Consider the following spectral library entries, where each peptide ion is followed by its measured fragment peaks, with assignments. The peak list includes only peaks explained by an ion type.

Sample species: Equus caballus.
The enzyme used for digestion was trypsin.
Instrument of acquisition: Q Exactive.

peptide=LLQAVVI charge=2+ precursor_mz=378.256
-----
101.072	50 <immonium Q>
132.102	100 <y1>
199.181	23 <a2>
213.160	12 <y2-H2O>
227.176	20 <b2>
231.171	10 <y2>
299.172	32 <QAV internal>
313.187	30 <LQA internal>
355.234	48 <b3>
412.256	10 <LQAV internal>
426.271	26 <b4>
-----
Conf.: good, 95%